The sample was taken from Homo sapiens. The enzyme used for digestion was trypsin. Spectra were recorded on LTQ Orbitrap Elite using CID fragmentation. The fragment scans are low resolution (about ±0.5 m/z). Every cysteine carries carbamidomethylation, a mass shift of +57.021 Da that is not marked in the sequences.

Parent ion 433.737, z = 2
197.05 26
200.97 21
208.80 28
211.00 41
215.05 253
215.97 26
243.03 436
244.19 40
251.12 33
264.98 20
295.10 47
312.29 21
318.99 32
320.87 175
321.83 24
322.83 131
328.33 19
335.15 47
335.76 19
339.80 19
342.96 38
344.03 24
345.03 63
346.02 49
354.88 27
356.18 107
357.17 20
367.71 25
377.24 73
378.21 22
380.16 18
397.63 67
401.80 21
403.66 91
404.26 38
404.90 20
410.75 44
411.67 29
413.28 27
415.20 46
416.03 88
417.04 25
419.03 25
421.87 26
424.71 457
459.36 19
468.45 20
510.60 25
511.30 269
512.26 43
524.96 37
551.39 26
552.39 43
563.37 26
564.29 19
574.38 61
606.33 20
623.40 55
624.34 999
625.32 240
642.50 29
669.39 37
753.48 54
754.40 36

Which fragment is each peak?
295.10 -> y2+; 511.30 -> y4+; 624.34 -> y5+; 753.48 -> y6+; 243.03 -> b2+; 356.18 -> b3+; 669.39 -> b6-NH3+; 215.05 -> a2+; 424.71 -> precursor-H2O++; 357.17 -> b3+ 13C; 512.26 -> y4+ 13C; 625.32 -> y5+ 13C

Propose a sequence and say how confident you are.
LELSENR(+6) (98%)

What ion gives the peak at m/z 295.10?
At m/z 295.10: y2+, corresponding to the last 2 residues (NR), charge 1+.